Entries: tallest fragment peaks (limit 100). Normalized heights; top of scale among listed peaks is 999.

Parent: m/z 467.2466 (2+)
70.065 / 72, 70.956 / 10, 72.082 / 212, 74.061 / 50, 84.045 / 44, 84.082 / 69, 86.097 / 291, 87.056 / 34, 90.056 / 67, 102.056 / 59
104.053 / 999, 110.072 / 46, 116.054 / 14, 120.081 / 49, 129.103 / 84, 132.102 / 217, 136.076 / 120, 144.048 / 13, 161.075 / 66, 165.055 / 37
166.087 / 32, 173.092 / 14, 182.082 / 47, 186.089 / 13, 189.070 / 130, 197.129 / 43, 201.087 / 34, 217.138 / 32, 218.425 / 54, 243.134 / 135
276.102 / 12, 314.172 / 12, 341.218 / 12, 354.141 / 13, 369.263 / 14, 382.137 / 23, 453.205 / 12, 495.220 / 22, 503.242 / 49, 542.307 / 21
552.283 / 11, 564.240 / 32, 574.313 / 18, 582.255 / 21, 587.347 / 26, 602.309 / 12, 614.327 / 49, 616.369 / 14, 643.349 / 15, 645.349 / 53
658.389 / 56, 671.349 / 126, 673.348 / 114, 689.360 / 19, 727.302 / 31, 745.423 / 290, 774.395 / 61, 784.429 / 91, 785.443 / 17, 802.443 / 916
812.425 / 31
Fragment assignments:
ion	m/z
imm(V)	72.082
imm(E-H2O)	84.045
imm(L/I)	86.097
imm(E)	102.056
imm(M)	104.053
y(1)	132.102
a(2)	161.075
internal AE-CO	173.092
b(2)	189.070
internal AE	201.087
y(2)-H2O	243.134
b(3)	276.102
y(3)-H2O	314.172
b(5)	503.242
a(6)	574.313
y(5)	587.347
b(6)	602.309
a(7)	645.349
y(6)	658.389
b(7)	673.348
y(7)	745.423
y(8)-H2O	784.429
y(8)	802.443
Peptide matches:
#1 MGSARVAEL (prob. 0.99)
Modifications: none | Elemental formula: C38H68N12O13S | Monoisotopic mass: 932.4750 Da | Precursor error: +4.0 ppm | Matched intensity: 73% | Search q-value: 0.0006 | Neutral mass: 932.479 Da | Order not fixed by the main ion series: none

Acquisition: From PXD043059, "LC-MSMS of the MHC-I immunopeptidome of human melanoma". The sample comes from Homo sapiens. Sample details: extract: MHC class I immunoprecipitated peptides. Enzyme field: none; sample not digested. The instrument was orbitrap.